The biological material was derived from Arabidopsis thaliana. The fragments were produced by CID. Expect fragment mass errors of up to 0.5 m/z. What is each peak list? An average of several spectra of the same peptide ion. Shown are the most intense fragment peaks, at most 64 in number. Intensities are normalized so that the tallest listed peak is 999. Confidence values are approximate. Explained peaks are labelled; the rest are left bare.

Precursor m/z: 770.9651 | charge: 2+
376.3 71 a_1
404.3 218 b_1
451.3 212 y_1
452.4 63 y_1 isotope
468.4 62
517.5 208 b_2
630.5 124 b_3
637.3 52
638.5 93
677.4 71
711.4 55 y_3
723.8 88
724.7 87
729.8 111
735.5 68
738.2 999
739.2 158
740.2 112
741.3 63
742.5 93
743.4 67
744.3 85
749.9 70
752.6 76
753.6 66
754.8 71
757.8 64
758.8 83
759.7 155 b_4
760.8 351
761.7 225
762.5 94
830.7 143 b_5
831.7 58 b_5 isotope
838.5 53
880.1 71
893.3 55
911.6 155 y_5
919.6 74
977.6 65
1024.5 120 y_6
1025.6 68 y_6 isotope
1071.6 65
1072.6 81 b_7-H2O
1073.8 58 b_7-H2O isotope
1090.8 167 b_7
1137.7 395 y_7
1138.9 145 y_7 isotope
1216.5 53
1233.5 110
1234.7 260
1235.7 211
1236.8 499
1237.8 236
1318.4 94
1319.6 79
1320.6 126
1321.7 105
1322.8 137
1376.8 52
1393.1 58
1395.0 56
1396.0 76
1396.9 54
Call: [iTRAQ8plex]-VLIEAMEK[iTRAQ8plex]
Match confidence: 99%
Formula: C55[13C]14H121N15[15N]2O19S; Matched intensity: 30%; Bonds covered: 6 of 7; Protein match: Large ribosomal subunit protein eL14z (RPL14A, Q9SIM4); Order not fixed by the main ion series: M6-E7